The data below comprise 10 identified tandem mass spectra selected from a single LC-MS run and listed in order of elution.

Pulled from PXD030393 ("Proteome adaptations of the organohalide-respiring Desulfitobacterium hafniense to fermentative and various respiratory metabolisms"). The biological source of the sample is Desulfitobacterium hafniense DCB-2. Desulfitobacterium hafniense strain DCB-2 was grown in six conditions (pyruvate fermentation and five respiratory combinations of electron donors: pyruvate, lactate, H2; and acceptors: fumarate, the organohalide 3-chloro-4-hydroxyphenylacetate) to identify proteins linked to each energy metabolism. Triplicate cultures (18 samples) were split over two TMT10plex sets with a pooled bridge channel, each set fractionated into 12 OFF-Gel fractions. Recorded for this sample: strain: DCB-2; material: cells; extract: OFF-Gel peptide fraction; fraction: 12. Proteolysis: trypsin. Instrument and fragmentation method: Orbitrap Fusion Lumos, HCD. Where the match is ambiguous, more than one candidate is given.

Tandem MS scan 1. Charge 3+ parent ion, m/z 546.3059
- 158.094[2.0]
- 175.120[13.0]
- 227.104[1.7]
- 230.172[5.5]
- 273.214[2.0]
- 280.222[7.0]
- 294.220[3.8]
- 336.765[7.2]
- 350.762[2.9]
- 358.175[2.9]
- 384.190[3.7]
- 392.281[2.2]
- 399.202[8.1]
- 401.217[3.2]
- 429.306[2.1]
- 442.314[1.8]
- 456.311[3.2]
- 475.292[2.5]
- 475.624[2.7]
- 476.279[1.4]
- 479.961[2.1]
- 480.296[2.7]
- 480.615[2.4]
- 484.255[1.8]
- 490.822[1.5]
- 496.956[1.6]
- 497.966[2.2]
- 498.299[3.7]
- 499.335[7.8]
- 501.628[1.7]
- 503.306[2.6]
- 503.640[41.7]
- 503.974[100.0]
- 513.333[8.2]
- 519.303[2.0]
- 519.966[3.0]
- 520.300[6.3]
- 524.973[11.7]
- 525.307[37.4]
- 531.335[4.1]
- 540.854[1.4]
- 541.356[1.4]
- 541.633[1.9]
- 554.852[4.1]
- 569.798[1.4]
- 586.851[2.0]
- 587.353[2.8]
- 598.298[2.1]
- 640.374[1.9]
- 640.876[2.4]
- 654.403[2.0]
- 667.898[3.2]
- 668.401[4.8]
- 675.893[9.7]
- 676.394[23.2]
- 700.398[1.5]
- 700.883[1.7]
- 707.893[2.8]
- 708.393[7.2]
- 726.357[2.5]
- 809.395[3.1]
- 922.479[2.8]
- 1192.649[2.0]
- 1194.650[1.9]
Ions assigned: 175.120 -> y1 +R, 401.217 -> y3 +PE, 294.220 -> b1++ +[TMT6plex]-K[TMT6plex], 350.762 -> b2++ +L, 158.094 -> y1-NH3, 384.190 -> y3-NH3, 484.255 -> y4-CH4SO, 598.298 -> y5-CH4SO, 726.357 -> y6-CH4SO, 524.973 -> parent-CH4SO+++, 230.172 -> whole tag
Sequence: [TMT6plex]-K[TMT6plex]LM[Oxidation]QNM[Oxidation]PER (90%)

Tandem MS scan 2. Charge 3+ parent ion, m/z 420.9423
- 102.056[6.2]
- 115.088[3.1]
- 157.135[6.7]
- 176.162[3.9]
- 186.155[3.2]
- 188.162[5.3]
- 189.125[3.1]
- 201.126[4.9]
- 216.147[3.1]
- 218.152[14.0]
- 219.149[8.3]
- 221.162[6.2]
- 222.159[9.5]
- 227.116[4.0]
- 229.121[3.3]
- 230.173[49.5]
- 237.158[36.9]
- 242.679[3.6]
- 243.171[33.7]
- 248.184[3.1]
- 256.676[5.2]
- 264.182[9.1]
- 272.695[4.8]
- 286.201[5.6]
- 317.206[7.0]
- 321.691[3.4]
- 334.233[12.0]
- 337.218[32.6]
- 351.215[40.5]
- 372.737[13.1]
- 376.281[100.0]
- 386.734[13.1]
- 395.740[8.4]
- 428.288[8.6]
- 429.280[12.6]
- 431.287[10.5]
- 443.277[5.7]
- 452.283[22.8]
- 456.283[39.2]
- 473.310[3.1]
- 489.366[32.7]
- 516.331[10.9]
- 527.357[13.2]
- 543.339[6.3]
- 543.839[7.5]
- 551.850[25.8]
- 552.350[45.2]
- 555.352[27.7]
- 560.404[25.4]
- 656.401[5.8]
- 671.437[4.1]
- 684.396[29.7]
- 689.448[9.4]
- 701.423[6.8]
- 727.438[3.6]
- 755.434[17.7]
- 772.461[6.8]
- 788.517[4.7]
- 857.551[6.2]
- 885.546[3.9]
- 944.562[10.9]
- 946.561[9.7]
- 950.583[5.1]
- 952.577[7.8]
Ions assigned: 376.281 -> y1 +K[TMT6plex], 489.366 -> y2 +I, 560.404 -> y3 +A, 689.448 -> y4 +E, 788.517 -> y5 +V, 317.206 -> b1 +[TMT6plex]-S, 473.310 -> b2 +R, 237.158 -> b2++, 701.423 -> b4 +VE, 351.215 -> b4++, 772.461 -> b5 +A, 386.734 -> b5++, 885.546 -> b6 +I, 443.277 -> b6++, 671.437 -> y4-H2O, 456.283 -> b2-NH3, 555.352 -> b3-NH3, 684.396 -> b4-NH3, 755.434 -> b5-NH3, 857.551 -> a6, 201.126 -> int(VE-CO), 229.121 -> int(VE), 102.056 -> imm. E, 230.173 -> whole tag
Sequence: [TMT6plex]-SRVEAIK[TMT6plex] (99%)

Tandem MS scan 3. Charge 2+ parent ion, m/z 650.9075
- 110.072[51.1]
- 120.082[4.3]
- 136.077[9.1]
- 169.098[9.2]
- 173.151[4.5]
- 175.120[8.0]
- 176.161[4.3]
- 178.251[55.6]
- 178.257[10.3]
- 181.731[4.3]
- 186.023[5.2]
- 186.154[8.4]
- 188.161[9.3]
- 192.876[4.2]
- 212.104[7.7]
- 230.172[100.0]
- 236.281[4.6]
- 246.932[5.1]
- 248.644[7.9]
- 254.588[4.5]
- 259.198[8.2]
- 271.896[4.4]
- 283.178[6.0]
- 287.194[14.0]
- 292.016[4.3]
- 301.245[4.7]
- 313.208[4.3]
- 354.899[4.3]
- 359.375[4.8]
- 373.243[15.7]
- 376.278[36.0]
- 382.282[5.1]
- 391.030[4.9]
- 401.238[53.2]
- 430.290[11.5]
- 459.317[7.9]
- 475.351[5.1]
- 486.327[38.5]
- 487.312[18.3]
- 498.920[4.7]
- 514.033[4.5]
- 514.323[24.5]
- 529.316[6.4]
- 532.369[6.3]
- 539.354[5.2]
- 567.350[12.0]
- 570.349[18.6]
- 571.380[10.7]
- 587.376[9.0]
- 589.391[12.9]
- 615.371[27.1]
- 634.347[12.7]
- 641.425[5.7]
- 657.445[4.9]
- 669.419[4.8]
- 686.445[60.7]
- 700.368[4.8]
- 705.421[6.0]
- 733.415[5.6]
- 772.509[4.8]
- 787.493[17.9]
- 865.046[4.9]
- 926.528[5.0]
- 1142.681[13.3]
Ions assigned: 376.278 -> y1 +K[TMT6plex], 475.351 -> y2 +V, 532.369 -> y3 +G, 589.391 -> y4 +G, 686.445 -> y5 +P, 787.493 -> y6 +T, 287.194 -> b1 +[TMT6plex]-G, 401.238 -> b2 +N, 514.323 -> b3 +I, 615.371 -> b4 +T, 571.380 -> y4-H2O, 669.419 -> y5-NH3, 259.198 -> a1, 373.243 -> a2, 486.327 -> a3, 587.376 -> a4, 212.104 -> int(PGG), 230.172 -> whole tag
Sequence: [TMT6plex]-GNITPGGVK[TMT6plex] (99%)

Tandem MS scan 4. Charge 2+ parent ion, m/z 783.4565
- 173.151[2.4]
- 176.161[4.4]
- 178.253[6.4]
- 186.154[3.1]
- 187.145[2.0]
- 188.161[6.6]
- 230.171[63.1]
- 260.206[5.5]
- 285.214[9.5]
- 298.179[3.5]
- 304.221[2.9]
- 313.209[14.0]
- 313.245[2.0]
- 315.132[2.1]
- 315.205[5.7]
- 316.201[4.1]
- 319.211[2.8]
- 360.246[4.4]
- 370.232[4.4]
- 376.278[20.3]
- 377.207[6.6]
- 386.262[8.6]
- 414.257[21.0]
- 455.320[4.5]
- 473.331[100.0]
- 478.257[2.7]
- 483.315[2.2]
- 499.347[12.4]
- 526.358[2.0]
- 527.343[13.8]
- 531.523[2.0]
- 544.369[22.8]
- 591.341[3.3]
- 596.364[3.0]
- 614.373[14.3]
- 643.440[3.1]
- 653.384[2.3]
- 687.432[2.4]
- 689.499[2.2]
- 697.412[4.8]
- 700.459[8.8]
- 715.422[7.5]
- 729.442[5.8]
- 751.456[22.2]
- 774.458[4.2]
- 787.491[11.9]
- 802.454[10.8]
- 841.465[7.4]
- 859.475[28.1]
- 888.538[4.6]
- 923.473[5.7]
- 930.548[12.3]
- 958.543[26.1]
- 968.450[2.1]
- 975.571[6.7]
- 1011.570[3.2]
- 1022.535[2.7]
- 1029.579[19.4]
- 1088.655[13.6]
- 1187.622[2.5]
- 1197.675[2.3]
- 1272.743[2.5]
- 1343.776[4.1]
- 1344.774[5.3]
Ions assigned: 376.278 -> y1 +K[TMT6plex], 473.331 -> y2 +P, 544.369 -> y3 +A, 643.440 -> y4 +V, 700.459 -> y5 +G, 787.491 -> y6 +S, 888.538 -> y7 +T, 975.571 -> y8 +S, 1088.655 -> y9 +I, 377.207 -> b1 +[TMT6plex]-M[Oxidation], 478.257 -> b2 +T, 591.341 -> b3 +I, 923.473 -> b7, 1022.535 -> b8 +V, 455.320 -> y2-H2O, 526.358 -> y3-H2O, 527.343 -> y3-NH3, 958.543 -> y8-NH3, 414.257 -> b2-CH4SO, 614.373 -> b4-CH4SO, 715.422 -> b5-CH4SO, 802.454 -> b6-CH4SO, 859.475 -> b7-CH4SO, 1029.579 -> b9-CH4SO, 751.456 -> parent-CH4SO++, 774.458 -> parent-H2O++, 230.171 -> whole tag
Sequence: [TMT6plex]-M[Oxidation]TISTSGVAPK[TMT6plex] (99%)

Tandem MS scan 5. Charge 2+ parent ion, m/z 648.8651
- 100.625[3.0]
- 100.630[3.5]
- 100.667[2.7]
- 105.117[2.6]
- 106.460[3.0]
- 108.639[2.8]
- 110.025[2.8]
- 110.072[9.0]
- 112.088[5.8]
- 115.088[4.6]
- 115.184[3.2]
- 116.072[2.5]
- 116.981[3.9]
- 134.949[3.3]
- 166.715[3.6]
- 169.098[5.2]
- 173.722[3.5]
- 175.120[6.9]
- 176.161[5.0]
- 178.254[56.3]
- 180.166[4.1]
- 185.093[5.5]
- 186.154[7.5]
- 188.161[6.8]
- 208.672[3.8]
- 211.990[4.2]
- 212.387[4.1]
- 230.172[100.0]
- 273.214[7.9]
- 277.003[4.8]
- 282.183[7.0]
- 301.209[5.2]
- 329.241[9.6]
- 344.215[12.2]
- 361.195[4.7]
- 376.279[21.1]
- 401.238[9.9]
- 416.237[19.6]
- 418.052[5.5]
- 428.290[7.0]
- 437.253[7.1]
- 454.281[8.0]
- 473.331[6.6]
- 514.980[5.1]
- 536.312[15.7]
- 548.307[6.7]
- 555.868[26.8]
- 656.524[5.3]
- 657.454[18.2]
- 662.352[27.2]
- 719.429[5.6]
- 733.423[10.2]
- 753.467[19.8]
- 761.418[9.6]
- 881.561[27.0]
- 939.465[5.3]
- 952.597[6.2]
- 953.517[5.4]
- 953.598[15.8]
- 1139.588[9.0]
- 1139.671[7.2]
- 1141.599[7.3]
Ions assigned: 376.279 -> y1 +K[TMT6plex], 536.312 -> y2 +C[Carbamidomethyl], 953.517 -> y6, 344.215 -> b1 +[TMT6plex]-N, 401.238 -> b2 +G, 548.307 -> b3 +F, 662.352 -> b4 +N, 761.418 -> b5 +V, 733.423 -> a5, 230.172 -> whole tag
Sequence: [TMT6plex]-NGFNVC[Carbamidomethyl]K[TMT6plex] (99%)

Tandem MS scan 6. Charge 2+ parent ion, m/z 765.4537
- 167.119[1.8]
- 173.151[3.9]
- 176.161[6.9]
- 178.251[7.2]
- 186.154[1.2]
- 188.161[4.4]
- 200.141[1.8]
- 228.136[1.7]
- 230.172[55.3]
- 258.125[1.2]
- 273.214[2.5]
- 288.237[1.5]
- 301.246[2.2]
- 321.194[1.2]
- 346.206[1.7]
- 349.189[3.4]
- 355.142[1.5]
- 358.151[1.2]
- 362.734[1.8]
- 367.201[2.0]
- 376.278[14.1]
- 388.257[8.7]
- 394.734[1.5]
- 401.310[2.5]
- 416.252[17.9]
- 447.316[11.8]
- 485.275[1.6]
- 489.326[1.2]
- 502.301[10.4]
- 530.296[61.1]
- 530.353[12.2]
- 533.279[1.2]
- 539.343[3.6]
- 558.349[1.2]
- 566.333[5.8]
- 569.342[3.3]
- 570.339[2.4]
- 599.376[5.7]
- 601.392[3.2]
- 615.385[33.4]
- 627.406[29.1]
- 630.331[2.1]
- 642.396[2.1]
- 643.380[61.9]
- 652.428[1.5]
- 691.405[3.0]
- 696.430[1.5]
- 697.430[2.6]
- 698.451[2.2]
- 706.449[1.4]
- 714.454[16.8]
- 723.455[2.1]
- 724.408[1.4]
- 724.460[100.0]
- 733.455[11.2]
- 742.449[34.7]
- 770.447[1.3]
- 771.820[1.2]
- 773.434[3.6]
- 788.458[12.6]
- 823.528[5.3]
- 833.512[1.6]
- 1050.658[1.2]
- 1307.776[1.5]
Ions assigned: 376.278 -> y1 +K[TMT6plex], 447.316 -> y2 +A, 691.405 -> y4 +PM[Oxidation], 346.206 -> y4++, 788.458 -> y5 +P, 394.734 -> y5++, 416.252 -> b1 +[TMT6plex]-W, 530.296 -> b2 +N, 643.380 -> b3 +L, 742.449 -> b4 +V, 530.353 -> y3-CH4SO, 627.406 -> y4-CH4SO, 724.460 -> y5-CH4SO, 362.734 -> y5-CH4SO++, 823.528 -> y6-CH4SO, 1050.658 -> y8-CH4SO, 388.257 -> a1, 502.301 -> a2, 615.385 -> a3, 714.454 -> a4, 733.455 -> parent-CH4SO++, 200.141 -> int(NL-CO), 228.136 -> int(NL), 230.172 -> whole tag
Sequence: [TMT6plex]-WNLVPPM[Oxidation]AK[TMT6plex] (99%)

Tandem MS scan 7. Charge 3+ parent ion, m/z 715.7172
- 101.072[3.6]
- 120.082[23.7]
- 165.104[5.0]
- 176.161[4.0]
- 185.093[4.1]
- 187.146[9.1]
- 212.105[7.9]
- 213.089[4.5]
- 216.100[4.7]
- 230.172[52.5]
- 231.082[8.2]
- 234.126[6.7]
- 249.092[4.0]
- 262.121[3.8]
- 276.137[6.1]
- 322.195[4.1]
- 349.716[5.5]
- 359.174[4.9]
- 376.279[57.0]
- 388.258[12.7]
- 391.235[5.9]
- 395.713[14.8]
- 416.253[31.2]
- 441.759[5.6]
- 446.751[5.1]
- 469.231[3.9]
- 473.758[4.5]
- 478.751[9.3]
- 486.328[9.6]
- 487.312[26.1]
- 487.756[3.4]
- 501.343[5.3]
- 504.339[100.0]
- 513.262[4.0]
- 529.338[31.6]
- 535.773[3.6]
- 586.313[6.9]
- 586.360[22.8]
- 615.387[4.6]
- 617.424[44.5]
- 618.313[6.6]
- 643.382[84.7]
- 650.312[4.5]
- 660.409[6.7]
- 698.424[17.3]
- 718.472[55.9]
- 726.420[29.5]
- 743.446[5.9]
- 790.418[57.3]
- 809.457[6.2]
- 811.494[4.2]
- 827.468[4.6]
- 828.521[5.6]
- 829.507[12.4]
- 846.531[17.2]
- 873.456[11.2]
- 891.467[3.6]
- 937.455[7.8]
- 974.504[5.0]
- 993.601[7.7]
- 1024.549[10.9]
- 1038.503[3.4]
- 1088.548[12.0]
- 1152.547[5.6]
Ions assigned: 376.279 -> y1 +K[TMT6plex], 504.339 -> y2 +Q, 617.424 -> y3 +I, 718.472 -> y4 +T, 846.531 -> y5 +Q, 993.601 -> y6 +F, 416.253 -> b1 +[TMT6plex]-W, 529.338 -> b2 +L, 586.360 -> b3 +G, 643.382 -> b4 +G, 790.418 -> b5 +M[Oxidation], 937.455 -> b6 +M[Oxidation], 1038.503 -> b7 +T, 1152.547 -> b8 +N, 486.328 -> y2-H2O, 487.312 -> y2-NH3, 828.521 -> y5-H2O, 829.507 -> y5-NH3, 726.420 -> b5-CH4SO, 873.456 -> b6-CH4SO, 974.504 -> b7-CH4SO, 1088.548 -> b8-CH4SO, 388.258 -> a1, 501.343 -> a2, 615.387 -> a4, 216.100 -> int(TN), 231.082 -> int(M[Oxidation]T-H2O), 234.126 -> int(NF-CO), 249.092 -> int(M[Oxidation]T), 262.121 -> int(NF), 276.137 -> int(FQ), 101.072 -> imm. Q, 120.082 -> imm. F, 230.172 -> whole tag
Sequence: [TMT6plex]-WLGGM[Oxidation]M[Oxidation]TNFQTIQK[TMT6plex] (99%)

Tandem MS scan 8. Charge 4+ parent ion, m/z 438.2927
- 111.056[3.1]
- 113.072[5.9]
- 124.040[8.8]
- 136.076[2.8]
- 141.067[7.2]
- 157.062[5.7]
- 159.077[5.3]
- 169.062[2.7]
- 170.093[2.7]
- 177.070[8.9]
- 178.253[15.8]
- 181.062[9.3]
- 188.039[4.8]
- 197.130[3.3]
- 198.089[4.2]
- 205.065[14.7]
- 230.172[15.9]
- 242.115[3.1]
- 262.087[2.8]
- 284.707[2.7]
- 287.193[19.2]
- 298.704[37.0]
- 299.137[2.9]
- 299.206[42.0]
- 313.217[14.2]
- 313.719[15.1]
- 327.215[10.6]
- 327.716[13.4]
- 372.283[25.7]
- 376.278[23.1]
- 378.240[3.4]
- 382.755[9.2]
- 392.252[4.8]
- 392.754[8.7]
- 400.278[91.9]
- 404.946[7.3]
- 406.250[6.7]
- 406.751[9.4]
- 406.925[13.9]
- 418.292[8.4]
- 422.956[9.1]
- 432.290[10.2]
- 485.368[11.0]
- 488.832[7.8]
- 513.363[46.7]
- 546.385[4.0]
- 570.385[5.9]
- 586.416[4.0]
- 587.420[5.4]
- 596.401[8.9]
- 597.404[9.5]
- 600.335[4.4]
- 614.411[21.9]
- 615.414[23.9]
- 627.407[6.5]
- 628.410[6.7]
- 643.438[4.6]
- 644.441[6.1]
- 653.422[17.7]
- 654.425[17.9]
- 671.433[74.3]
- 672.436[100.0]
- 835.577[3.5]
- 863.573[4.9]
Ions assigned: 376.278 -> y1 +K[TMT6plex], 546.385 -> y3 +GL, 382.755 -> b5++, 863.573 -> b6 +V, 432.290 -> b6++, 488.832 -> b7++ +L, 835.577 -> a6, 230.172 -> whole tag
Sequence: [TMT6plex]-RPAIPVLLDGLK[TMT6plex] (90%)

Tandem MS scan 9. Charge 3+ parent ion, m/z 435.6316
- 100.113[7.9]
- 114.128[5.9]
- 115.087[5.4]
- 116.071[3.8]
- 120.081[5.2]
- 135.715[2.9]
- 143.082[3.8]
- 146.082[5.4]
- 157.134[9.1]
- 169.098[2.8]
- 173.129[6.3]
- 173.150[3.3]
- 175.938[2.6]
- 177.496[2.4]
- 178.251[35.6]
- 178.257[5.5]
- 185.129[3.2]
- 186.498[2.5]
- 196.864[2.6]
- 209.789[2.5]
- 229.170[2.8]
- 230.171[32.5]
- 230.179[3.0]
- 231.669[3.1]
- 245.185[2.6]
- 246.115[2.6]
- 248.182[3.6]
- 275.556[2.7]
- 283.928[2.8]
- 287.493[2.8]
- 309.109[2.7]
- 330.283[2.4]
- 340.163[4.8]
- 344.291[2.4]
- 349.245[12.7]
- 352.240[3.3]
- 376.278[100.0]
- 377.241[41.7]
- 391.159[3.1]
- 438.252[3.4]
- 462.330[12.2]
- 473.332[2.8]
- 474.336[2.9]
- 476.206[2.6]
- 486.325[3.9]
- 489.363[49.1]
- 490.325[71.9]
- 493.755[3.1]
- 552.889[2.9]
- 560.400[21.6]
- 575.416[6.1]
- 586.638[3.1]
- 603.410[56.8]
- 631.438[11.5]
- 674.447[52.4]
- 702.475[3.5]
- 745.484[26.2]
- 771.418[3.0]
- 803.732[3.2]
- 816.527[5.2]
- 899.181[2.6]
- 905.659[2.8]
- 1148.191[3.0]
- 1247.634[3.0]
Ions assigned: 376.278 -> y1 +K[TMT6plex], 489.363 -> y2 +L, 245.185 -> y2++, 560.400 -> y3 +A, 631.438 -> y4 +A, 702.475 -> y5 +A, 377.241 -> b1 +[TMT6plex]-F, 490.325 -> b2 +I, 603.410 -> b3 +I, 674.447 -> b4 +A, 745.484 -> b5 +A, 816.527 -> b6 +A, 349.245 -> a1, 462.330 -> a2, 575.416 -> a3, 115.087 -> int(AA-CO), 143.082 -> int(AA), 157.134 -> int(IA-CO), 185.129 -> int(IA), 120.081 -> imm. F, 230.171 -> whole tag
Sequence: [TMT6plex]-FIIAAALK[TMT6plex] (99%)

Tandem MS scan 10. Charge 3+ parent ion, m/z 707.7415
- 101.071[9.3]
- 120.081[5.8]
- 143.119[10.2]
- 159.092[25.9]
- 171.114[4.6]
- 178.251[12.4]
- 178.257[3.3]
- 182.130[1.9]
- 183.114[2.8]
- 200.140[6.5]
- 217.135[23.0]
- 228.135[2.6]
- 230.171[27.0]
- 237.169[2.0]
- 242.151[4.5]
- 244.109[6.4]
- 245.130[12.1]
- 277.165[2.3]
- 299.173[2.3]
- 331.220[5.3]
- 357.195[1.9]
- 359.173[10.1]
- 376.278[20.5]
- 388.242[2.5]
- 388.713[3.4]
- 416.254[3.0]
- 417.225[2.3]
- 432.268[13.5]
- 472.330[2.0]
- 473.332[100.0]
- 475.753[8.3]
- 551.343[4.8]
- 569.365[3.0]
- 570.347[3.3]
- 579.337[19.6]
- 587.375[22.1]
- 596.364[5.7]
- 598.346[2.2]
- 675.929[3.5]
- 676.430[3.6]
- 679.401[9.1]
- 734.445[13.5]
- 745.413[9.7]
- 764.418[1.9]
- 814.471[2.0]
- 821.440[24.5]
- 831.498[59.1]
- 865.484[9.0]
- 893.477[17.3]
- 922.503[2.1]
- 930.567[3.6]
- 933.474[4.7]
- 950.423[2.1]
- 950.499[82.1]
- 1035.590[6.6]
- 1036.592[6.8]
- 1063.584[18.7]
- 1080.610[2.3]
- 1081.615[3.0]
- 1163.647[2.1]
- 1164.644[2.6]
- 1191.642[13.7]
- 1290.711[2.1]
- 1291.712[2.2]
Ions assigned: 376.278 -> y1 +K[TMT6plex], 473.332 -> y2 +P, 237.169 -> y2++, 587.375 -> y3 +N, 734.445 -> y4 +F, 831.498 -> y5 +P, 416.254 -> y5++, 930.567 -> y6 +V, 331.220 -> b1 +[TMT6plex]-T, 432.268 -> b2 +T, 579.337 -> b3 +F, 893.477 -> b5 +QW, 950.499 -> b6 +G, 1063.584 -> b7 +I, 1191.642 -> b8 +Q, 1290.711 -> b9 +V, 569.365 -> y3-H2O, 570.347 -> y3-NH3, 814.471 -> y5-NH3, 933.474 -> b6-NH3, 551.343 -> a3, 865.484 -> a5, 922.503 -> a6, 1035.590 -> a7, 1163.647 -> a8, 143.119 -> int(GI-CO), 171.114 -> int(GI), 200.140 -> int(QV-CO), 217.135 -> int(PF-CO), 228.135 -> int(QV), 242.151 -> int(IQ), 244.109 -> int(WG), 245.130 -> int(PF), 299.173 -> int(GIQ), 357.195 -> int(WGI), 359.173 -> int(PFN), 101.071 -> imm. Q, 120.081 -> imm. F, 159.092 -> imm. W, 230.171 -> whole tag, 1036.592 -> a7 iso1, 1164.644 -> a8 iso1, 1291.712 -> b9 iso1
Sequence: [TMT6plex]-TTFQWGIQVPFNPK[TMT6plex] (99%)